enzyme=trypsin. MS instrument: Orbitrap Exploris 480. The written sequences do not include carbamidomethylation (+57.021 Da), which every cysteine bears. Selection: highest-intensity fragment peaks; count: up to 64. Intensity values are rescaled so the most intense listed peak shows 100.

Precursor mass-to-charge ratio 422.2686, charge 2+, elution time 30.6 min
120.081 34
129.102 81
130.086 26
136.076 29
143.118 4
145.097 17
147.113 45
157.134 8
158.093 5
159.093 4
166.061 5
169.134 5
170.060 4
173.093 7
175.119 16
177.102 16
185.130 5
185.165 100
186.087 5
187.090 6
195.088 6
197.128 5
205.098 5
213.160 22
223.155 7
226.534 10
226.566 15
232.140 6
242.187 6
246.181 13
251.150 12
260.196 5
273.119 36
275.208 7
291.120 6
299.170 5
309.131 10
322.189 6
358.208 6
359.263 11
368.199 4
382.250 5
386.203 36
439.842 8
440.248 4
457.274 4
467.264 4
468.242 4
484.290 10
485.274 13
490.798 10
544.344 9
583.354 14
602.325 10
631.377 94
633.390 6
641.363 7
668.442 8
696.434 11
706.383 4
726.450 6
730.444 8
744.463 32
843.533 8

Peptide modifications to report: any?
Nope.

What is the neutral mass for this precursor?
842.523 Da, which is the difference m/z − 1.00728 multiplied by 2.

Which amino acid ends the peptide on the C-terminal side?
Lysine, symbol K.

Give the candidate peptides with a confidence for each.
VLSGQLVK
Assignment confidence: 0.95
Runners-up: VLGTNVIK, probability 0.05
The evidence is split between these peptides.

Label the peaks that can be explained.
185.165 -> a2; 631.377 -> y6; 129.102 -> y1-H2O; 147.113 -> y1; 273.119 -> SGQ internal; 386.203 -> LSGQ internal; 744.463 -> y7; 130.086 -> y1-NH3; 213.160 -> b2; 246.181 -> y2; 485.274 -> b5; 359.263 -> y3; 544.344 -> y5; 843.533 -> prec; 726.450 -> y7-H2O; 158.093 -> GQ-CO internal; 186.087 -> GQ internal; 299.170 -> GQL internal; 468.242 -> b5-NH3; 457.274 -> a5; 467.264 -> b5-H2O